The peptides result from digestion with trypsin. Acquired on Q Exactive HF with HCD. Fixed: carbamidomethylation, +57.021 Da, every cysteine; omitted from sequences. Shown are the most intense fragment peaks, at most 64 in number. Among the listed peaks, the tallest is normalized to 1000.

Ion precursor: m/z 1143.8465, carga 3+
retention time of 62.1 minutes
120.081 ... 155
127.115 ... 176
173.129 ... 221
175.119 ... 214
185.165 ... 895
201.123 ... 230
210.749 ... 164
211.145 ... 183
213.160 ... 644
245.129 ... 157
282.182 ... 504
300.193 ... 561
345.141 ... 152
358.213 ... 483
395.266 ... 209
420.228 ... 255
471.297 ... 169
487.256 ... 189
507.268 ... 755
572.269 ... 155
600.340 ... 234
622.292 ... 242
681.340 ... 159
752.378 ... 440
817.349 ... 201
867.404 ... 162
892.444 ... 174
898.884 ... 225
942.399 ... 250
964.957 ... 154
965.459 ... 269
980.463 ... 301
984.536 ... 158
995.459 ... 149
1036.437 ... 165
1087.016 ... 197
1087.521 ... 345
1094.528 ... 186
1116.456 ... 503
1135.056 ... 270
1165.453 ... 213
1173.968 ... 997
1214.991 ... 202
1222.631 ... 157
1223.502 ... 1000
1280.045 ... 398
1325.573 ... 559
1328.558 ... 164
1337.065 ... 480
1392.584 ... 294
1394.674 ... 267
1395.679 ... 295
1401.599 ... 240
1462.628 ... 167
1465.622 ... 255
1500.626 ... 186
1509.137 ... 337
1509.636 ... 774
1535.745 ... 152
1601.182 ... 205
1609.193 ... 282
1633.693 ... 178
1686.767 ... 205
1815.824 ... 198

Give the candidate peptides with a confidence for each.
LVSLSEQNLVDCSTSYGNHGCQGGLMDNAFR
ID confidence: firm, 99%
Also possible: none

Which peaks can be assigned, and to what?
120.08 is imm. F, 173.13 is SL-CO internal, 175.12 is y1, 185.17 is a2, 201.12 is SL internal, 213.16 is b2, 282.18 is b3-H2O, 300.19 is b3, 345.14 is SEQ internal, 395.27 is b4-H2O, 507.27 is y4, 622.29 is y5, 817.35 is y15++, 898.88 is y16++, 942.40 is y17++, 980.46 is y9, 984.54 is b9, 1036.44 is y19++, 1116.46 is y20++, 1165.45 is y21-NH3++, 1173.97 is y21++, 1214.99 is y22-NH3++, 1223.50 is y22++, 1280.05 is y23++, 1325.57 is y12, 1328.56 is y24-NH3++, 1337.07 is y24++, 1392.58 is y25-NH3++, 1462.63 is y13, 1465.62 is y26++, 1500.63 is y27-NH3++, 1509.14 is y27++, 1509.64 is y27++ M+1, 1609.19 is y29++, 1633.69 is y15

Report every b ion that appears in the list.
b2, b3 and b9.

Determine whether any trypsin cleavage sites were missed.
None were missed.

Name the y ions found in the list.
y1, y4, y5, y9, y12, y13, y15, y16, y17, y19, y20, y21, y22, y23, y24, y26, y27 and y29.

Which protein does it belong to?
Cathepsin L1-like (LOC116295158, A0A6P8I1L2, Actinia tenebrosa), residues 159 to 189 (shared; other genes: 1).